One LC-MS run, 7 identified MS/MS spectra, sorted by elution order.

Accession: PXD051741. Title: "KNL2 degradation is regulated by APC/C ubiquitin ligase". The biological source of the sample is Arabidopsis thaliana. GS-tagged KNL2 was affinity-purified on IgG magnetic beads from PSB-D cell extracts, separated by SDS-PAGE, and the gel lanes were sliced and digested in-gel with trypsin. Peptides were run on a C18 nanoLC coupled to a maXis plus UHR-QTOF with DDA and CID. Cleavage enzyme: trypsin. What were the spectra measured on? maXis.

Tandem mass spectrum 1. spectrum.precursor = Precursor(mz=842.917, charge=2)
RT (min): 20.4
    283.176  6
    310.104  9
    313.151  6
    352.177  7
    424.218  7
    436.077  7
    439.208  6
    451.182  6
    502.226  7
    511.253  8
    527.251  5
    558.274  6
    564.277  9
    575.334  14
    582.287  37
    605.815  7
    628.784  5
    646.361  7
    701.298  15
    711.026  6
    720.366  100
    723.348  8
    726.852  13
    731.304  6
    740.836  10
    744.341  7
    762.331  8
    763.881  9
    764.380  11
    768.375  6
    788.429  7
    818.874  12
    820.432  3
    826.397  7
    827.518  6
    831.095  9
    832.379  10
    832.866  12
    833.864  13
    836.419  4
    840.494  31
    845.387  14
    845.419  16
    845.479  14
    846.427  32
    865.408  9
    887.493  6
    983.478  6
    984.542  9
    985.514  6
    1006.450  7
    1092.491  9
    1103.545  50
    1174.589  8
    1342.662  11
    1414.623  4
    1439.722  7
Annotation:
ion	m/z
y5	575.334
y6	646.361
y8	820.432
y11	1103.545
y12	1174.589
y14	1342.662
y15	1439.722
y15++	720.366
y16++	763.881
b6	511.253
b7	582.287
b10	865.408
b7-H2O	564.277
b13-H2O	1092.491
y16++ M+1	764.380
Suggested sequence: SASPPAAPADSSAPPHPK (probable, 90%)
Modified residues: none; Molecular formula: C73H113N21O25; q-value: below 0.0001; Order not shown by the fragments: S1-A2, P5-A6, P8-D10, P14-K18

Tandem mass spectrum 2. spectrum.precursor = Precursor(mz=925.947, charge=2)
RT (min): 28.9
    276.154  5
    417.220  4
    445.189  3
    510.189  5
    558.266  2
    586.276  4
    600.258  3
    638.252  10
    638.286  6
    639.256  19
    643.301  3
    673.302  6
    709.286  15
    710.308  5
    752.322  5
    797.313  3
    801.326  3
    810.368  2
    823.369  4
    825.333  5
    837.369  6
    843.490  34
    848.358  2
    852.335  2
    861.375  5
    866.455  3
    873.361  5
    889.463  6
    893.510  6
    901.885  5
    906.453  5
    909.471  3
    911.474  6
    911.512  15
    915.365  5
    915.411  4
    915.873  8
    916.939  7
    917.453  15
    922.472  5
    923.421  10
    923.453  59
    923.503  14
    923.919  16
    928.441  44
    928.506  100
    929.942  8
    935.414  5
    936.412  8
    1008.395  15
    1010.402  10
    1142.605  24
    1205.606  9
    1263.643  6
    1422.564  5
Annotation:
ion	m/z
y8	843.490
y11	1142.605
b4	510.189
b5	638.252
b6	709.286
b9	1008.395
p-H2O++	916.939
Suggested sequence: DQEHQAPSDPSTGQILK (probable, 90%)
Modified residues: none; Molecular formula: C77H123N23O30; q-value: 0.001; Order not shown by the fragments: D1-H4, P7-D9, P10-K17

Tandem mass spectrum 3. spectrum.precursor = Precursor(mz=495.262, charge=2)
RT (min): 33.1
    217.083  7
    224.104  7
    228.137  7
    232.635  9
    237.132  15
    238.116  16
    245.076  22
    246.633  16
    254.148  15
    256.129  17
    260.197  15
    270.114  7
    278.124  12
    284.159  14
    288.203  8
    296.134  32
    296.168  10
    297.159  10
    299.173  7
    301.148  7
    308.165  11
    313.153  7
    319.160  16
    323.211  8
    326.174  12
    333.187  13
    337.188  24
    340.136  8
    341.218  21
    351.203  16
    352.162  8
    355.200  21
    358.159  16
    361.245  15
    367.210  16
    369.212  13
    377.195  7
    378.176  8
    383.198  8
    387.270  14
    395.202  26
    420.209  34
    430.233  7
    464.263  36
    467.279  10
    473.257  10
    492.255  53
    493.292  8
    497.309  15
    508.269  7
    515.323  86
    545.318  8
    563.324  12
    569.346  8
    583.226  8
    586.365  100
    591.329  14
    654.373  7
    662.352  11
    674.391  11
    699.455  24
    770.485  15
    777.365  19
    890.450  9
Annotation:
ion	m/z
y3	319.160
y4	420.209
y7	777.365
y8	890.450
y3-H2O	301.148
Suggested sequence: VLDELTDGK (probable, 90%)
Modified residues: none; Molecular formula: C42H72N10O17; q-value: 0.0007; Order not shown by the fragments: D3-L5, D7-K9

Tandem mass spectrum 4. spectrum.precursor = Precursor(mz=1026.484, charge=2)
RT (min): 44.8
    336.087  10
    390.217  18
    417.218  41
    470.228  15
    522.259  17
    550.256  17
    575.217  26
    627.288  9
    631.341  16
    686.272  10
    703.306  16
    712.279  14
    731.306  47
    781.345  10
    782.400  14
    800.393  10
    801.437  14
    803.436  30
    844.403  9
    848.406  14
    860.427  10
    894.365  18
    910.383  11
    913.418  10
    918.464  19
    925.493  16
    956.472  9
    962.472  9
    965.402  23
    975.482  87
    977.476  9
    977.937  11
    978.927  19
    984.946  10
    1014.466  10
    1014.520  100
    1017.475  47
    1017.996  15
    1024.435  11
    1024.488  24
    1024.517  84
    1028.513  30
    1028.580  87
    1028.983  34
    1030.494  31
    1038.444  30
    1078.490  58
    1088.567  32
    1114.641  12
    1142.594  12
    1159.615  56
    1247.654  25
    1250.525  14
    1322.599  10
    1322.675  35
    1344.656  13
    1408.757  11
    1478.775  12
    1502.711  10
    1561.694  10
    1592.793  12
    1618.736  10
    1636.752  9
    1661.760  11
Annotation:
ion	m/z
y3	390.217
y9	1014.520
y10	1142.594
y12	1344.656
y14	1502.711
b5	550.256
b9	910.383
b10	1038.444
a5	522.259
p-H2O++	1017.475
Suggested sequence: ITDGYGTSDQPPSTLEGWK (probable, 90%)
Modified residues: none; Molecular formula: C90H134N22O33; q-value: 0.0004; Order not shown by the fragments: I1-Y5, G6-T7, S8-D9, P11-E16, G17-K19

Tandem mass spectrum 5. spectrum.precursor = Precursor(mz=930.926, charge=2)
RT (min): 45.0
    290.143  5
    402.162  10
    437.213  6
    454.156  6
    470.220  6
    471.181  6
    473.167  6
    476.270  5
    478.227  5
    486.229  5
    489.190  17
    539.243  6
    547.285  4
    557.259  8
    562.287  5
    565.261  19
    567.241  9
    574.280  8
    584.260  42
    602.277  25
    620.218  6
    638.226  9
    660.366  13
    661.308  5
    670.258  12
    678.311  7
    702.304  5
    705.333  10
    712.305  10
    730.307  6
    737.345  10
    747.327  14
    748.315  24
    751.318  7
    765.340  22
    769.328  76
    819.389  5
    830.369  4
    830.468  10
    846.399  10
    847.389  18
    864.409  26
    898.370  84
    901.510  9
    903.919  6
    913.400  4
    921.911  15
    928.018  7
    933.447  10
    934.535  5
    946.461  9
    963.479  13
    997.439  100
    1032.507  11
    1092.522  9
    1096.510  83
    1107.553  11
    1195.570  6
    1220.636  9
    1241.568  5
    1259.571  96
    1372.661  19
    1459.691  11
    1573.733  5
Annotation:
ion	m/z
y2	290.143
y3	437.213
y5	712.305
y6	769.328
y7	898.370
y8	997.439
y9	1096.510
y10	1259.571
y11	1372.661
y12	1459.691
y13	1573.733
b4	402.162
b5	489.190
b6	602.277
b7	765.340
b8	864.409
b9	963.479
b10	1092.522
y6-CH4SO	705.333
y6-H2O	751.318
y8-CH4SO	933.447
y9-CH4SO	1032.507
y10-CH4SO	1195.570
y10-H2O	1241.568
y11-NH3++	678.311
b5-H2O	471.181
b7-H2O	747.327
b7-NH3	748.315
b8-H2O	846.399
b8-NH3	847.389
a6	574.280
a7	737.345
p-H2O++	921.911
internal-NSLY	478.227
Suggested sequence: SAENSLYVVEGM(ox)QFDR (confident, 99%)
Modified residues: oxidation on M12; Molecular formula: C79H121N21O29S; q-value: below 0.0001; Order not shown by the fragments: S1-E3, M12-Q13, D15-R16

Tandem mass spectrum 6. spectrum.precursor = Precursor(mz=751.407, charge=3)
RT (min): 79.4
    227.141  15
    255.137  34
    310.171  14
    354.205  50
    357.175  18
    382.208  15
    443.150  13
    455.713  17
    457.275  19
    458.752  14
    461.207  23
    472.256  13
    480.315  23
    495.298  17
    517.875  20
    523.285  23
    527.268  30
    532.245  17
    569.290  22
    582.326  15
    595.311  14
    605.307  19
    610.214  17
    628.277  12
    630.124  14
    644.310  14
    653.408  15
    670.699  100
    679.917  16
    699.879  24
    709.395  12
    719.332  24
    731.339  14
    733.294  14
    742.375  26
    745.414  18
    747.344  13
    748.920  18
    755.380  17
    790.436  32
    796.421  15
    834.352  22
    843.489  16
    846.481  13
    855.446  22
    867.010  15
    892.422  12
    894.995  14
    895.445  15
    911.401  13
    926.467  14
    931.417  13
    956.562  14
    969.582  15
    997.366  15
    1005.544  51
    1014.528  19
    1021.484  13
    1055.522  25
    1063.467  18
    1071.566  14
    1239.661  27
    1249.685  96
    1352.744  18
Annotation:
ion	m/z
y5	605.307
y6	742.375
y7	855.446
y9	1055.522
y11	1239.661
y12	1352.744
y15++	790.436
y19++	1005.544
y19+++	670.699
p-H2O+++	745.414
Suggested sequence: LEPGYLGAVLALAELHLMEGR (probable, 90%)
Modified residues: none; Molecular formula: C102H166N26O29S; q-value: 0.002; Order not shown by the fragments: L1-E2, P3-L6, G7-V9, A11-L12, A13-E14, L17-R21

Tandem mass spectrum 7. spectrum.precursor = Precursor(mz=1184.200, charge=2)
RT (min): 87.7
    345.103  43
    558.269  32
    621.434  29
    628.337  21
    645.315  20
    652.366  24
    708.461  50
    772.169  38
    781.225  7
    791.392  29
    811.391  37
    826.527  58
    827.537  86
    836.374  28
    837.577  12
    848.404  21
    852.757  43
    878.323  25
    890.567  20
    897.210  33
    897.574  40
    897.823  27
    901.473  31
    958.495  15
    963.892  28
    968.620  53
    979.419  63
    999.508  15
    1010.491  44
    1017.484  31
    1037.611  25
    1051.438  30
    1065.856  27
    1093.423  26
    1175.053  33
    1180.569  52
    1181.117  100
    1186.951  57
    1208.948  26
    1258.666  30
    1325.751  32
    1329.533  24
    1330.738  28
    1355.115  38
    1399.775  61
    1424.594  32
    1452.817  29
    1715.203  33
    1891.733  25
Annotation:
ion	m/z
y8	826.527
y9	897.574
y10	968.620
b6	621.434
b7	708.461
b10	1037.611
b14	1399.775
b9-H2O	890.567
b15-H2O	1452.817
Suggested sequence: LLPLLASSLEFGSAAAPALTALLK (probable, 90%)
Modified residues: none; Molecular formula: C111H187N25O31; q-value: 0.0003; Order not shown by the fragments: L1-A6, S8-E10, F11-A14, P17-K24